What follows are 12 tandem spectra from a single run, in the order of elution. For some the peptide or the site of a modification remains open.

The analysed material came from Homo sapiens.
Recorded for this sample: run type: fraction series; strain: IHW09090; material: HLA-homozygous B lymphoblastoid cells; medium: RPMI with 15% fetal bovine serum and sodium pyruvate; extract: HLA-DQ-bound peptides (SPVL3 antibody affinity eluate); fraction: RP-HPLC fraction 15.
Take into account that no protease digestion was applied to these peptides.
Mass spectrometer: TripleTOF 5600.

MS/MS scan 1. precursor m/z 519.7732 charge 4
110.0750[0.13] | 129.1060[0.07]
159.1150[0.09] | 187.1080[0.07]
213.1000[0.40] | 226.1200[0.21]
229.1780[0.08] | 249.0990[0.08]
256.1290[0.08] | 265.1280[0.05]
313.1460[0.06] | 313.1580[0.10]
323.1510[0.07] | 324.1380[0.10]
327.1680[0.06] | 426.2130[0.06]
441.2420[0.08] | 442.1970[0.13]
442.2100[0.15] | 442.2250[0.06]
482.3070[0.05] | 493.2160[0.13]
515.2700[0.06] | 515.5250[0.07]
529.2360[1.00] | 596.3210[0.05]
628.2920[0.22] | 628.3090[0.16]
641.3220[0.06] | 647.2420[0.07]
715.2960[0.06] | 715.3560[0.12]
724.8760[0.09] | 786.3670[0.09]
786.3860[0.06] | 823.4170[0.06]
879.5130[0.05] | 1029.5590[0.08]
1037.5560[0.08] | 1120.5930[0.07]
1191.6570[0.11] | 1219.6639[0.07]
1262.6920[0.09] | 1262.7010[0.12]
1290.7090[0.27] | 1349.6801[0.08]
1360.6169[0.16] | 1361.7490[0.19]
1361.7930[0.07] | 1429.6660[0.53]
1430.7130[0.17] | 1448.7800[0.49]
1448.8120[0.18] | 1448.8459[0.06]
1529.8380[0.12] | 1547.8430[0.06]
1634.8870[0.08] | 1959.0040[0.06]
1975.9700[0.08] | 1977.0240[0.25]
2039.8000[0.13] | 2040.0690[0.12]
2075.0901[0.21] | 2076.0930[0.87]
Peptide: VPQSPKAGKPSAAAASVSTQHG - 90%
Calculated mass: 2075.0760 Da
Cleavages seen: 8 of 21
Observed mass: 2075.064 Da
Peak annotations: 213.1000 [y2], 442.2100 [y4], 529.2360 [y5], 265.1280 [y5++], 628.3090 [y6], 715.3560 [y7], 786.3670 [y8], 1977.0240 [y21], 1219.6639 [b13], 1290.7090 [b14], 1361.7490 [b15], 1448.7800 [b16], 724.8760 [b16++], 1547.8430 [b17], 1634.8870 [b18], 323.1510 [y3-H2O], 324.1380 [y3-NH3], 1959.0040 [y21-H2O], 1529.8380 [b17-H2O], 515.2700 [parent-H2O++++], 515.5250 [parent-NH3++++], 2076.0930 [parent], 159.1150 [int SV-CO], 187.1080 [int SV], 226.1200 [int PQ], 256.1290 [int PSA], 313.1460 [int PQS], 327.1680 [int PSAA], 441.2420 [int QSPK], 482.3070 [int PKAGK]

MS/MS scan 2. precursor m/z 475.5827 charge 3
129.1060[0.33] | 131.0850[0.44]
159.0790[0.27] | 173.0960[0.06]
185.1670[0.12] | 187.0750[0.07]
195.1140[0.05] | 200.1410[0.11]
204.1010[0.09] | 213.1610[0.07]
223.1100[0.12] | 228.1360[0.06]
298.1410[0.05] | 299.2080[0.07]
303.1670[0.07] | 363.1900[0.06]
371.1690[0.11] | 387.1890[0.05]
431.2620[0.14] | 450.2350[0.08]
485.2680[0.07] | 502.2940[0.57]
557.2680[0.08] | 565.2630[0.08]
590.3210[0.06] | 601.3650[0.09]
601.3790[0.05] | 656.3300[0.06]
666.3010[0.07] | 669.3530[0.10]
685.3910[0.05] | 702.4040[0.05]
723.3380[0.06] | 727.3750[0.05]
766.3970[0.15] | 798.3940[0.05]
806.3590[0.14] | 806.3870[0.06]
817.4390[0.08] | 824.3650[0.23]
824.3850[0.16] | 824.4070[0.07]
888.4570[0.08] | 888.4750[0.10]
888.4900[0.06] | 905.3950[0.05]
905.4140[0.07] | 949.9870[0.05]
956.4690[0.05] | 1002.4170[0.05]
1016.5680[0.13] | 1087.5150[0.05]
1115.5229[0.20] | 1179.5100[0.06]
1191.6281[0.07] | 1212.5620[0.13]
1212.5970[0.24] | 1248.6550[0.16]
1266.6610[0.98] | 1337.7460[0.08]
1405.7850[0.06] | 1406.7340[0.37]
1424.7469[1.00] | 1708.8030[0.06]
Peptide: SASYKADTVAKVQG - 99%
Calculated mass: 1423.7307 Da
Cleavages seen: 12 of 13
Observed mass: 1423.726 Da
Peak annotations: 204.1010 [y2], 303.1670 [y3], 431.2620 [y4], 502.2940 [y5], 601.3650 [y6], 702.4040 [y7], 817.4390 [y8], 888.4750 [y9], 1016.5680 [y10], 590.3210 [y11++], 1266.6610 [y12], 669.3530 [y13++], 159.0790 [b2], 723.3380 [b7], 824.3850 [b8], 187.0750 [y2-NH3], 485.2680 [y5-NH3], 685.3910 [y7-NH3], 1248.6550 [y12-H2O], 806.3590 [b8-H2O], 905.4140 [b9-H2O], 131.0850 [a2], 1424.7469 [parent], 200.1410 [int KA], 228.1360 [int VQ], 299.2080 [int VAK], 387.1890 [int ADTV], 450.2350 [int ASYK]

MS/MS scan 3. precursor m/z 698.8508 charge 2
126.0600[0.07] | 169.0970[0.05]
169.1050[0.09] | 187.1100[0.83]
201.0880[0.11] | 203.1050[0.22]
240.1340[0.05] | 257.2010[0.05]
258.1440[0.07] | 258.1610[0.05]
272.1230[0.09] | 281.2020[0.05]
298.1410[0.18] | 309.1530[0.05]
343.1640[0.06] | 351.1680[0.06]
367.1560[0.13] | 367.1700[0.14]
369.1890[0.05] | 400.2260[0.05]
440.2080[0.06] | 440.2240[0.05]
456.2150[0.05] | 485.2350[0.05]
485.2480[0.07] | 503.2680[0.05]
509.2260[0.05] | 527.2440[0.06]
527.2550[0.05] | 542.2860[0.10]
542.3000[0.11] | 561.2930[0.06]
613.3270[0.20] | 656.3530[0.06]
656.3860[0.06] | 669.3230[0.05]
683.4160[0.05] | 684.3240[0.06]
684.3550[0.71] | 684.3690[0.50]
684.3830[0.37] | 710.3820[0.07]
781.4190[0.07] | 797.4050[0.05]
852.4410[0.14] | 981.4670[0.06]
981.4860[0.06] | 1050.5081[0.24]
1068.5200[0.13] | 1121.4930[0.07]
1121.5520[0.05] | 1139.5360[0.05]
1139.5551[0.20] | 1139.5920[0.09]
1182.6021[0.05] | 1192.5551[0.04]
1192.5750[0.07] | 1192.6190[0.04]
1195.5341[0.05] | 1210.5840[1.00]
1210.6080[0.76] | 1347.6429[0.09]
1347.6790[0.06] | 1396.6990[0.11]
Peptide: KAAEAAAAPAESAAPA - 99%
Calculated mass: 1395.6994 Da
Cleavages seen: 10 of 15
Observed mass: 1395.687 Da
Peak annotations: 187.1100 [y2], 258.1440 [y3], 400.2260 [b4], 542.3000 [b6], 613.3270 [b7], 684.3690 [b8], 781.4190 [b9], 852.4410 [b10], 981.4860 [b11], 1068.5200 [b12], 1139.5551 [b13], 1210.6080 [b14], 169.0970 [y2-H2O], 240.1340 [y3-H2O], 527.2440 [y6-H2O], 1050.5081 [b12-H2O], 1121.5520 [b13-H2O], 561.2930 [b13-H2O++], 1192.5750 [b14-H2O], 1182.6021 [a14], 1396.6990 [parent], 201.0880 [int AE], 272.1230 [int AAE], 298.1410 [int PAE], 343.1640 [int AAEA], 456.2150 [int PAESA]

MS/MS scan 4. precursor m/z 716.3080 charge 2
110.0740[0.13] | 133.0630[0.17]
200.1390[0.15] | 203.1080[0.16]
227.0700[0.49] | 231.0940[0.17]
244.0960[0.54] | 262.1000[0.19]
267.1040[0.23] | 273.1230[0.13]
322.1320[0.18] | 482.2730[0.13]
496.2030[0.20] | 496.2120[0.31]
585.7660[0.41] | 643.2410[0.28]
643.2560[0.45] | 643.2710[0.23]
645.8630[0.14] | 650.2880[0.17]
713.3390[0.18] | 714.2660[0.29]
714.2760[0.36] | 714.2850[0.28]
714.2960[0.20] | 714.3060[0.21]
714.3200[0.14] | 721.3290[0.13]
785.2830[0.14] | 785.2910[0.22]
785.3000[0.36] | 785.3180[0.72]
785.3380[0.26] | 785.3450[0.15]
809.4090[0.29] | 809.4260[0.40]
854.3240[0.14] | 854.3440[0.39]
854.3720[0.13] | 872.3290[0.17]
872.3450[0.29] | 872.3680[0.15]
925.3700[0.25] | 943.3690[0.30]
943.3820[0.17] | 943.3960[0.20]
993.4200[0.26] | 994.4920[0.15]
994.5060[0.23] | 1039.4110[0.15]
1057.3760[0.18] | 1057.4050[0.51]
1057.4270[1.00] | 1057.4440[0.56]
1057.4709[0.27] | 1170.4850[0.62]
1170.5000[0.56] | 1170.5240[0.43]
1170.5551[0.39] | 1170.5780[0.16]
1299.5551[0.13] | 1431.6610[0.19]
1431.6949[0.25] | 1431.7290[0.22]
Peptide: HESAAM(+15.99)AASANIEN - 99%
Calculated mass: 1430.6096 Da
Cleavages seen: 10 of 13
Observed mass: 1430.601 Da
Peak annotations: 133.0630 [y1], 262.1000 [y2], 267.1040 [b2], 496.2120 [b5], 643.2560 [b6], 714.2850 [b7], 785.3180 [b8], 872.3680 [b9], 943.3960 [b10], 1057.4440 [b11], 1170.5240 [b12], 585.7660 [b12++], 1299.5551 [b13], 650.2880 [b13++], 244.0960 [y2-H2O], 721.3290 [b8-CH4SO], 854.3440 [b9-H2O], 925.3700 [b10-H2O], 1039.4110 [b11-H2O], 273.1230 [int SAN], 110.0740 [Imm-H]

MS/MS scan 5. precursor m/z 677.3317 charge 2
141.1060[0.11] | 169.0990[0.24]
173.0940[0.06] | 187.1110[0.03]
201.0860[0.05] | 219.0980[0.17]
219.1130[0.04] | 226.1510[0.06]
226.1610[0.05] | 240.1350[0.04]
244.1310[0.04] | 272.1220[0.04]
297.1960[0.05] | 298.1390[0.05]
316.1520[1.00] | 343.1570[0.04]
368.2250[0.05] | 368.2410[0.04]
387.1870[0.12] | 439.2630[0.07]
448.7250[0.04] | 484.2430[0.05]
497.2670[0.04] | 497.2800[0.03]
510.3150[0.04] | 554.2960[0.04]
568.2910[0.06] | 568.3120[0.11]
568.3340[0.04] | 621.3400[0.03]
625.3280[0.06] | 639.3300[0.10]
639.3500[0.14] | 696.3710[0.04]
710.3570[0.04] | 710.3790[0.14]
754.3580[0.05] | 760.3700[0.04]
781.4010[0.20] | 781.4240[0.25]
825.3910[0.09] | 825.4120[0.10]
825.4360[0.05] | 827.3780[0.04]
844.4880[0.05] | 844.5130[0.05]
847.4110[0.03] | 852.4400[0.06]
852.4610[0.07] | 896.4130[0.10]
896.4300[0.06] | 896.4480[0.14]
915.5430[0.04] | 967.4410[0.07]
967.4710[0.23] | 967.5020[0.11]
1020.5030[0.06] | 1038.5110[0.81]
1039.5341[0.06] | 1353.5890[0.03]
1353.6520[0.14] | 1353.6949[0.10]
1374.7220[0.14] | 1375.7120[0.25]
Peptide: AAEKGEPAAAAAPEA - 50%; alternatively GEAPKAAEAAAAPAE - 40%
Observed mass: 1352.649 Da
Peak annotations (first sequence): 219.0980 [y2], 316.1520 [y3], 387.1870 [y4], 272.1220 [b3], 754.3580 [b8], 825.4120 [b9], 896.4480 [b10], 448.7250 [b10++], 967.4710 [b11], 484.2430 [b11++], 1038.5110 [b12], 568.2910 [b13++], 201.0860 [y2-H2O], 298.1390 [y3-H2O], 1020.5030 [b12-H2O], 244.1310 [a3], 1353.6520 [parent], 169.0990 [int PA], 240.1350 [int PAA]

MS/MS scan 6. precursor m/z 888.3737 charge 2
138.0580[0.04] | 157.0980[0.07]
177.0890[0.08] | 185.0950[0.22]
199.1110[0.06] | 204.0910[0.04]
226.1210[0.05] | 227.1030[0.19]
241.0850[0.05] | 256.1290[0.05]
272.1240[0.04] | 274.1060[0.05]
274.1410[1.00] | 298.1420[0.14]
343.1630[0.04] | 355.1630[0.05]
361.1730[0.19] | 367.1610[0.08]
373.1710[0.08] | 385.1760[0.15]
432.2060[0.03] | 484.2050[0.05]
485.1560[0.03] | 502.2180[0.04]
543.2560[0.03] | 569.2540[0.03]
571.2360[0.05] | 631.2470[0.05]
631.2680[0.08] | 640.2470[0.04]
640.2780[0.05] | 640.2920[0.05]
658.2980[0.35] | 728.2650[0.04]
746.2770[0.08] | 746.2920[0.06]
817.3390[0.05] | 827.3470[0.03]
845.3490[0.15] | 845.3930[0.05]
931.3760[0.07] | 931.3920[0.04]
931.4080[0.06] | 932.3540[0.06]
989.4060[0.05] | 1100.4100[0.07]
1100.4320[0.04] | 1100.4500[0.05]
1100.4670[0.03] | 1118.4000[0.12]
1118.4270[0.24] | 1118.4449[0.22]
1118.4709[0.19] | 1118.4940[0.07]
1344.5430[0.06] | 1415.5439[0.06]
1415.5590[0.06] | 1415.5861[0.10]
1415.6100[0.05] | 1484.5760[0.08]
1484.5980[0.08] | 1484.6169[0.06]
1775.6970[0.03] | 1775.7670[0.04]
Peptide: DKEEEDVSGEPEASPSA - 99%
Calculated mass: 1774.7381 Da
Cleavages seen: 12 of 16
Observed mass: 1774.733 Da
Peak annotations: 177.0890 [y2], 274.1410 [y3], 361.1730 [y4], 432.2060 [y5], 658.2980 [y7], 931.4080 [y10], 373.1710 [b3], 502.2180 [b4], 631.2470 [b5], 746.2770 [b6], 845.3490 [b7], 932.3540 [b8], 989.4060 [b9], 1118.4449 [b10], 1344.5430 [b12], 1415.5861 [b13], 256.1290 [y3-H2O], 343.1630 [y4-H2O], 543.2560 [y6-H2O], 640.2920 [y7-H2O], 226.1210 [b2-H2O], 227.1030 [b2-NH3], 355.1630 [b3-H2O], 484.2050 [b4-H2O], 728.2650 [b6-H2O], 827.3470 [b7-H2O], 1100.4320 [b10-H2O], 1484.5980 [b14-H2O], 157.0980 [int SP-CO], 185.0950 [int SP], 272.1240 [int SPS], 274.1060 [int SGE], 298.1420 [int PEA], 385.1760 [int PEAS], 569.2540 [int PEASPS]

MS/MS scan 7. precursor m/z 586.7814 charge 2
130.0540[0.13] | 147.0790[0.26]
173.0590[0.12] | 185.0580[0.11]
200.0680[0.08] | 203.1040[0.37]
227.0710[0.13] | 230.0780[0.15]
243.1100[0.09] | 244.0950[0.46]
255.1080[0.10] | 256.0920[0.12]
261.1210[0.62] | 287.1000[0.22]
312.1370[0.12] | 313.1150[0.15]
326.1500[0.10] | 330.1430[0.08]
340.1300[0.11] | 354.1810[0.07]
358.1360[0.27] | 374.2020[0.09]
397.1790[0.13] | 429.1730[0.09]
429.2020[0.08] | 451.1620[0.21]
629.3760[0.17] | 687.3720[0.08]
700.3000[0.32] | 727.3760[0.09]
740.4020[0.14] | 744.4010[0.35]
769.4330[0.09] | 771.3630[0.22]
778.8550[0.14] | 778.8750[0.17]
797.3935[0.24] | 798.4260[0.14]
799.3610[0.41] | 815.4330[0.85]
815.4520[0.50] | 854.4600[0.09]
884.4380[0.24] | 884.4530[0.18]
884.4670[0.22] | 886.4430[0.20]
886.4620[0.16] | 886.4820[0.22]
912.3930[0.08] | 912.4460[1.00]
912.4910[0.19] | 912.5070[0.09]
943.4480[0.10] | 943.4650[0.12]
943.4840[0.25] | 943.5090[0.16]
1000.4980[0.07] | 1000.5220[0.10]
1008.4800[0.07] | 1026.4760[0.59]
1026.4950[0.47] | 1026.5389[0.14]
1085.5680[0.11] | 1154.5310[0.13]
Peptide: DGGGAADRVINQ - 99%
Calculated mass: 1171.5582 Da
Cleavages seen: 10 of 11
Observed mass: 1171.548 Da
Peak annotations: 147.0790 [y1], 261.1210 [y2], 374.2020 [y3], 629.3760 [y5], 744.4010 [y6], 815.4330 [y7], 886.4820 [y8], 943.4840 [y9], 1000.5220 [y10], 173.0590 [b2], 230.0780 [b3], 287.1000 [b4], 358.1360 [b5], 429.1730 [b6], 700.3000 [b8], 799.3610 [b9], 912.4460 [b10], 1026.4950 [b11], 130.0540 [y1-NH3], 243.1100 [y2-H2O], 244.0950 [y2-NH3], 727.3760 [y6-NH3], 798.4260 [y7-NH3], 340.1300 [b5-H2O], 1008.4800 [b11-H2O], 330.1430 [a5], 884.4530 [a10]

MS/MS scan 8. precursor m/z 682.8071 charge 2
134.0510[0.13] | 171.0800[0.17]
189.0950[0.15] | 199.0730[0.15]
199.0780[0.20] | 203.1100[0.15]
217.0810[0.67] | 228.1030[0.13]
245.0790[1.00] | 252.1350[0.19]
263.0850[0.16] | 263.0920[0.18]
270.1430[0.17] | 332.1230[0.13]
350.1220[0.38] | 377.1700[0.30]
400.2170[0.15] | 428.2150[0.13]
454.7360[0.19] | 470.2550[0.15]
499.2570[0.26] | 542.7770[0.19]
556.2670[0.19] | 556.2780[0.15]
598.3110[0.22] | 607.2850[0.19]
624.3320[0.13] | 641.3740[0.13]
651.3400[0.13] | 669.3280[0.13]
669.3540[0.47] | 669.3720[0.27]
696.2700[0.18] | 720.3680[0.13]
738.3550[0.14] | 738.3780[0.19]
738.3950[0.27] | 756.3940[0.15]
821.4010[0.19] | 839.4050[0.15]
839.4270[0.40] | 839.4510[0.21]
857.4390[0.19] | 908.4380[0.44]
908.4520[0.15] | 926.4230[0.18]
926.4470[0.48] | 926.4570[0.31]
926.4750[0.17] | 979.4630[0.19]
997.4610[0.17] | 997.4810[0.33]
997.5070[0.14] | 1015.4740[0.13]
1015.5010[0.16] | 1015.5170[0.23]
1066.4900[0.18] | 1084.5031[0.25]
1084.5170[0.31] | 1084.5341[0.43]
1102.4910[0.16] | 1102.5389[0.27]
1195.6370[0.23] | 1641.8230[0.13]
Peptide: LPTASAGASTSASED - 99%
Calculated mass: 1363.6103 Da
Cleavages seen: 7 of 14
Observed mass: 1363.600 Da
Peak annotations: 263.0850 [y2], 350.1220 [y3], 696.2700 [y7], 470.2550 [b5], 598.3110 [b7], 669.3540 [b8], 756.3940 [b9], 857.4390 [b10], 1015.5010 [b12], 1102.5389 [b13], 245.0790 [y2-H2O], 651.3400 [b8-H2O], 738.3780 [b9-H2O], 839.4270 [b10-H2O], 926.4570 [b11-H2O], 997.5070 [b12-H2O], 1084.5341 [b13-H2O], 252.1350 [int PTA-H2O], 270.1430 [int PTA], 428.2150 [int PTASA]

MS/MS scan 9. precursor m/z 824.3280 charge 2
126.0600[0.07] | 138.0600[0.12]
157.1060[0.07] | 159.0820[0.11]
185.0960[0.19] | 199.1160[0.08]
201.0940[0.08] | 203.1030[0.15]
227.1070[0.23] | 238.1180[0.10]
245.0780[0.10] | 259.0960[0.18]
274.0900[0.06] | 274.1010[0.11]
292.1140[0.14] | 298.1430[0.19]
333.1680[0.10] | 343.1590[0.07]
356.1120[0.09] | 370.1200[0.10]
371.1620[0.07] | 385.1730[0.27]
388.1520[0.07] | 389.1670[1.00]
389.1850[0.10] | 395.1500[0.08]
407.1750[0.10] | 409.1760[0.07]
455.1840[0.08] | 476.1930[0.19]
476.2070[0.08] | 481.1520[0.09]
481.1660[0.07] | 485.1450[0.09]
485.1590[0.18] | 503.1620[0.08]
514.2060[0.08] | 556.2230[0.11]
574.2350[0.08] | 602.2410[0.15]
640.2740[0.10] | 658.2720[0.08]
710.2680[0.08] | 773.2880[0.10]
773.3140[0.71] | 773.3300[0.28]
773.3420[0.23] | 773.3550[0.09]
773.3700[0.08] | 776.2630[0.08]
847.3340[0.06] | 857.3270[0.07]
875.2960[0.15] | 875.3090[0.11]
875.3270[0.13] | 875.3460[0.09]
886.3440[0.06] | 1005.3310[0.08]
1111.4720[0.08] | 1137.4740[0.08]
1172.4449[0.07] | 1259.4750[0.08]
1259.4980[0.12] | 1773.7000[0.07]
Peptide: EEEDVSGEPEASPSAD - 90%
Calculated mass: 1646.6431 Da
Cleavages seen: 7 of 15
Observed mass: 1646.641 Da
Peak annotations: 292.1140 [y3], 389.1670 [y4], 476.1930 [y5], 773.3300 [y8], 259.0960 [b2], 503.1620 [b4], 602.2410 [b5], 875.3270 [b8], 1172.4449 [b11], 1259.4980 [b12], 274.1010 [y3-H2O], 371.1620 [y4-H2O], 658.2720 [y7-H2O], 370.1200 [b3-H2O], 485.1450 [b4-H2O], 857.3270 [b8-H2O], 574.2350 [a5], 847.3340 [a8], 298.1430 [int PEA], 343.1590 [int ASPS], 385.1730 [int PEAS]

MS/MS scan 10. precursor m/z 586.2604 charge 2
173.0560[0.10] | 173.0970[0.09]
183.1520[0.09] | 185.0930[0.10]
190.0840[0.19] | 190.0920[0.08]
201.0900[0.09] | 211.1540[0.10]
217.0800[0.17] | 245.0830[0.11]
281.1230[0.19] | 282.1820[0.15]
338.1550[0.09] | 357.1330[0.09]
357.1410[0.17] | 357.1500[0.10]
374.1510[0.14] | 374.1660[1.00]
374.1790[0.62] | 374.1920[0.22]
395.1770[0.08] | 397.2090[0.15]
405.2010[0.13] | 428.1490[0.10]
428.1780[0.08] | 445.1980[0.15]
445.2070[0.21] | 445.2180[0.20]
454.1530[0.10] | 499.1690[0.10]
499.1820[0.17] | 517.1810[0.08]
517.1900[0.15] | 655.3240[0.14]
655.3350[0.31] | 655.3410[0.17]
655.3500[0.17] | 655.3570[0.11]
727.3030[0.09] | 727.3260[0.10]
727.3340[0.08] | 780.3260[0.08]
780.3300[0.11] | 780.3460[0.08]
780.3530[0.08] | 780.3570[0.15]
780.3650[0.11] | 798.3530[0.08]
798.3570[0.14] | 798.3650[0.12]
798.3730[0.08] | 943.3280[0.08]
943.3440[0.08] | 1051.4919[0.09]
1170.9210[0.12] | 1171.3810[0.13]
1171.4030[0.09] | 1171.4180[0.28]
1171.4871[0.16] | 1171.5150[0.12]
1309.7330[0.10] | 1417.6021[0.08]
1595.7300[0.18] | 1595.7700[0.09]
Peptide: DEGGSAPLAPSNG - 90%
Calculated mass: 1170.5153 Da
Cleavages seen: 5 of 12
Observed mass: 1170.506 Da
Peak annotations: 190.0840 [y2], 374.1660 [y4], 445.2070 [y5], 655.3410 [y7], 245.0830 [b2], 517.1900 [b6], 727.3260 [b8], 798.3650 [b9], 173.0560 [y2-NH3], 357.1410 [y4-NH3], 428.1780 [y5-NH3], 428.1490 [b5-H2O], 499.1820 [b6-H2O], 780.3530 [b9-H2O], 217.0800 [a2], 1171.5150 [parent], 282.1820 [int APL]

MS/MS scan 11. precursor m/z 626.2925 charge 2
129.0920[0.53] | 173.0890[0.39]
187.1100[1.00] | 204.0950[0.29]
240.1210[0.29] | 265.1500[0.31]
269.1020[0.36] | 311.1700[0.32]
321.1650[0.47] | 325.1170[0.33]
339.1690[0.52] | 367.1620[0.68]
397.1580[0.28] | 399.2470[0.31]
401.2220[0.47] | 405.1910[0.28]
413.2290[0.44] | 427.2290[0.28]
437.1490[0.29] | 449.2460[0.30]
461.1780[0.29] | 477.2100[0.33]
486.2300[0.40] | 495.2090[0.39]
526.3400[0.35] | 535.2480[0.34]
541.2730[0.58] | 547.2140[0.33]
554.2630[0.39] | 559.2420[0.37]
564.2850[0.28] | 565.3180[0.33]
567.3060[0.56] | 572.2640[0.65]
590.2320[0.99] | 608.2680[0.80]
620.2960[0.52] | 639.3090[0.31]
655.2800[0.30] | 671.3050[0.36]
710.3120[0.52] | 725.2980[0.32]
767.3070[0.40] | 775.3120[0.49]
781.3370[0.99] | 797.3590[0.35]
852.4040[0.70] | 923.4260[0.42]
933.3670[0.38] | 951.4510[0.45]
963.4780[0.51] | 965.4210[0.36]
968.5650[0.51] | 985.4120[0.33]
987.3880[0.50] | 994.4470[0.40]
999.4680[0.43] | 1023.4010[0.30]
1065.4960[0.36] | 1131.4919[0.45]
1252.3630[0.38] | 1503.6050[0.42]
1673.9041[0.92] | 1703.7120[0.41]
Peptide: (-17.03)-QPSASGGAAAAAAAPA - 90%
Calculated mass: 1250.5891 Da
Cleavages seen: 7 of 15
Observed mass: 1250.570 Da
Peak annotations: 187.1100 [y2], 367.1620 [b4], 710.3120 [b9], 781.3370 [b10], 852.4040 [b11], 923.4260 [b12], 994.4470 [b13], 1065.4960 [b14], 311.1700 [y4-H2O], 339.1690 [a4]

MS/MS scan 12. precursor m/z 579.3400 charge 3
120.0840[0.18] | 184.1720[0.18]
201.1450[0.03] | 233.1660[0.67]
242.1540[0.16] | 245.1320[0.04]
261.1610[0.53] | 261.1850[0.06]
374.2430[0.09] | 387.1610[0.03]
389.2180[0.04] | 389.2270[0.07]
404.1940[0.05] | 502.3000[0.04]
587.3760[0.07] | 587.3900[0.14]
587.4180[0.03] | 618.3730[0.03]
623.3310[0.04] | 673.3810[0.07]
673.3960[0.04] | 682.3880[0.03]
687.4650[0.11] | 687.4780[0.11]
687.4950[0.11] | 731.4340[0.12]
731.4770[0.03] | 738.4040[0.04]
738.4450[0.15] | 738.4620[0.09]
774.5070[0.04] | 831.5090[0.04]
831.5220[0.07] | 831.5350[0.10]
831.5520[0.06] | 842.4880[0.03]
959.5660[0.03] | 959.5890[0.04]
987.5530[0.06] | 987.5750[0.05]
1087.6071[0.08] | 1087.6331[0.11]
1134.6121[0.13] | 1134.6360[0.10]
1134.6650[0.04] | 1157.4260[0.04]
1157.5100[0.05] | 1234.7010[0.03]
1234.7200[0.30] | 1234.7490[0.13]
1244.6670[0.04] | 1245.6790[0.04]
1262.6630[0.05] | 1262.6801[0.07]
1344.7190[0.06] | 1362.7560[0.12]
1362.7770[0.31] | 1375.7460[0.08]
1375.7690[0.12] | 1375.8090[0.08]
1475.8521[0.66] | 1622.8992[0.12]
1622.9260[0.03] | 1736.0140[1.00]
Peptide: LFNLLVSICIVFLNK - 40%
Observed mass: 1734.998 Da
Peak annotations: 374.2430 [y3], 738.4450 [y13++], 1622.9260 [y14], 261.1610 [b2], 1362.7770 [b12], 1475.8521 [b13], 233.1660 [a2], 1736.0140 [parent]